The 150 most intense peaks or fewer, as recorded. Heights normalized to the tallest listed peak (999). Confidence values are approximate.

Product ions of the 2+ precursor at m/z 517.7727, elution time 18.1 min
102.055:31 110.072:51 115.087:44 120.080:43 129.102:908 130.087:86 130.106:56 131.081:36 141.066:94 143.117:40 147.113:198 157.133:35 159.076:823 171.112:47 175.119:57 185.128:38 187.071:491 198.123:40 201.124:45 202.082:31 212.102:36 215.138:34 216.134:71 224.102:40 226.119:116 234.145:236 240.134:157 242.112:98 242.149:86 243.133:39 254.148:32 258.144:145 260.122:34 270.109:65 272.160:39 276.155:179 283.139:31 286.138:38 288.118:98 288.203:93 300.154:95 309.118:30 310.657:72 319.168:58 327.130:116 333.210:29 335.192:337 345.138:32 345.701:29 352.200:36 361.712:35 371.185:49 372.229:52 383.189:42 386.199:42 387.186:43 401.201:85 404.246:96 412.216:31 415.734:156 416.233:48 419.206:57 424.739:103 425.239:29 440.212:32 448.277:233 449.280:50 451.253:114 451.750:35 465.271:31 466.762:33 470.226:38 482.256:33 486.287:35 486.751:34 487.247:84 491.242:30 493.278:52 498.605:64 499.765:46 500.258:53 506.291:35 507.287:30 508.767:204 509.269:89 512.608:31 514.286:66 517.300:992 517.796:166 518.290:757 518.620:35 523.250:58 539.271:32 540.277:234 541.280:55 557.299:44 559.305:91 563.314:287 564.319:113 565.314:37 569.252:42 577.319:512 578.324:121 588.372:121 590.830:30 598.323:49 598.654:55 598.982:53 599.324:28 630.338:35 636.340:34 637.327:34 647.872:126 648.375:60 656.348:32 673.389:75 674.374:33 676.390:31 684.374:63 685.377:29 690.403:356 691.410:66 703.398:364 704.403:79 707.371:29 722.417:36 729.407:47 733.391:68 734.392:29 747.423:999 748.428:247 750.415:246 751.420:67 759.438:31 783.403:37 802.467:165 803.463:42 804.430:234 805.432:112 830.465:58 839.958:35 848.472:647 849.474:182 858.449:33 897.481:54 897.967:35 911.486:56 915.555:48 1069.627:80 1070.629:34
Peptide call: DATGLEITSK - confident, 99%
Molecular formula: C43H75N11O18; Calculated monoisotopic mass: 1033.5292 Da; Explained intensity: 50%; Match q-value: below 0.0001; Taxon: Akkermansia muciniphila; Precursor neutral mass: 1033.531 Da; Residues whose order the peaks leave open: D1-A2
Assigned peaks:
imm(E) 102.055
y1-H2O 129.102
y1-NH3 130.087
y1-H2O isotope 130.106
internal GL-CO 143.117
y1 147.113
a2 159.076
internal GL 171.112
b2 187.071
internal IT 215.138
y2-H2O 216.134
y2 234.145
internal LE 243.133
internal TGL-H2O 254.148
a3 260.122
b3-H2O 270.109
internal TGL 272.160
b3 288.118
internal GLE 300.154
b4-H2O 327.130
y3 335.192
b4 345.138
y6++ 345.701
internal TGLE 401.201
y8-H2O++ 415.734
y8-H2O++ isotope 416.233
y8++ 424.739
y8++ isotope 425.239
b5-H2O 440.212
y4 448.277
y4 isotope 449.280
y9-H2O++ 451.253
y9-H2O++ isotope 451.750
prec-H2O++ 508.767
prec-H2O++ isotope 509.269
y5-H2O 559.305
b6-H2O 569.252
y5 577.319
y5 isotope 578.324
y6 690.403
y6 isotope 691.410
y7-H2O 729.407
y7 747.423
y7 isotope 748.428
y8-H2O 830.465
y8 848.472
y8 isotope 849.474
Probably mixed in: KEPQGPLVDAIKEK, charge 3, m/z 517.96; its peaks: b2 258.144, y2 276.155, b5 540.277, y5 588.372, b6 637.327, y6 703.398, b7 750.415, y7 802.467, y8 915.555, y10 1069.627

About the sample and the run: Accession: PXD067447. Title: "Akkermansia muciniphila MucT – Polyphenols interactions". The specimen is from Akkermansia muciniphila ATCC BAA-835. Sample conditions: strain: MucT (ATCC BAA-835); material: cells; medium: basal medium; treatment: vehicle control; time: 12 h. Digested with trypsin. The mass spectrometer used was Orbitrap Exploris 480, with HCD as the fragmentation method.